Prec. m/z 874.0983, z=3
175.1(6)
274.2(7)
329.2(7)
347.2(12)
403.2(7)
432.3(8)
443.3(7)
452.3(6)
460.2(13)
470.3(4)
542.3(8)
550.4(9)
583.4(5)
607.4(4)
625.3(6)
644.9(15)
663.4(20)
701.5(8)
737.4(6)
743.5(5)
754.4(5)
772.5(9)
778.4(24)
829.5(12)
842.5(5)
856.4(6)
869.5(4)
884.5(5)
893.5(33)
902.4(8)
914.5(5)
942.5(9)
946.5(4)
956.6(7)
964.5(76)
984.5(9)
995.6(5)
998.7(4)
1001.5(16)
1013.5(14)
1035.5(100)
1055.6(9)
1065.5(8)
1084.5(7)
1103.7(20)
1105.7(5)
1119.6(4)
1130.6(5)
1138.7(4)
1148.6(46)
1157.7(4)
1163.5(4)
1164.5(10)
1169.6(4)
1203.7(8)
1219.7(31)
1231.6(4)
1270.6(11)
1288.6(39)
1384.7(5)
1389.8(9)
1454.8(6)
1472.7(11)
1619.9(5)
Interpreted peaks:
mz,ion
175.1,y1+
274.2,y2+
403.2,y3+
550.4,y4+
663.4,y5+
778.4,y6+
893.5,y7+
964.5,y8+
1035.5,y9+
1148.6,y10+
1219.7,y11+
1389.8,y13+
1619.9,y15+
347.2,b3+
460.2,b4+
902.4,b8+
1001.5,b9+
1231.6,b11+
1288.6,b12+
644.9,b12++
701.5,b13++
1472.7,b14+
946.5,y8-H2O+
1130.6,y10-H2O+
329.2,b3-H2O+
443.3,b4-NH3+
884.5,b8-H2O+
984.5,b9-NH3+
1084.5,b10-H2O+
1270.6,b12-H2O+
1384.7,b13-NH3+
1454.8,b14-H2O+
432.3,a4+
1203.7,a11+
Potential peptides:
1. MTNLPTDEVTEGLAIAADDLFEVR [very strong, 99%]
Modified residues: none | Formula: C113H182N28O41S | Monoisotopic mass: 2619.2738 Da | Explained intensity: 74% | Cleavages seen: 17 of 23 | Observed mass: 2619.273 Da

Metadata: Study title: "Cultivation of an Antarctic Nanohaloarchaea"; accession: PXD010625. Experimental condition: run type: fraction series; organism: Candidatus Nanohaloarchaeum antarcticus with Halorubrum lacusprofundi (enrichment co-culture); material: cells (whole cell protein extract); extract: SDS-PAGE gel slice, in-gel trypsin digest; fraction: gel slice below 52 kDa. The digest was prepared with trypsin. Run on Orbitrap Fusion Lumos. MS2 resolution: low (0.5 m/z tolerance).